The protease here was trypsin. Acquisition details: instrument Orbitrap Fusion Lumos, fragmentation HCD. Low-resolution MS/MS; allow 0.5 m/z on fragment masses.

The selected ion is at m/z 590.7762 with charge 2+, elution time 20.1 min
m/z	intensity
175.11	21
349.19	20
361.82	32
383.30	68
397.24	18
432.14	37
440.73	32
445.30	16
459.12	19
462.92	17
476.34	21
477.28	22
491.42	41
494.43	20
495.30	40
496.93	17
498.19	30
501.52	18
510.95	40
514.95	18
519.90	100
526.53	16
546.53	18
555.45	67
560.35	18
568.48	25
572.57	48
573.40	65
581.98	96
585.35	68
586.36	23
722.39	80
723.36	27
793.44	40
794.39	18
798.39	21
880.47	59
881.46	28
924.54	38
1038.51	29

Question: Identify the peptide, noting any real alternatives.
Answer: AAGTSAHSDHAR
Probability correct: 0.99

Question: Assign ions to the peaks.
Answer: y(10)++ 519.90; parent-H2O++ 581.98; y(6) 722.39; y(3) 383.30; y(5) 585.35; y(11)++ 555.45; y(8) 880.47; y(9)++ 491.42; y(7) 793.44; y(6)++ 361.82; y(8)++ 440.73; y(4) 498.19; y(10) 1038.51; y(8) M+1 881.46; y(6) M+1 723.36; y(5) M+1 586.36; y(1) 175.11; b(9) 798.39; y(7) M+1 794.39; y(11)-H2O++ 546.53; y(7)++ 397.24

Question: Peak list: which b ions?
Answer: b9.

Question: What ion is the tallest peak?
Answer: For m/z 519.90, the assignment is y(10)++: the last 10 residues (GTSAHSDHAR), charge 2+.

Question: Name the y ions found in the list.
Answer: y1, y3, y4, y5, y6, y7, y8, y9, y10 and y11.

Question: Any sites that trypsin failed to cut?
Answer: Missed cleavages: none.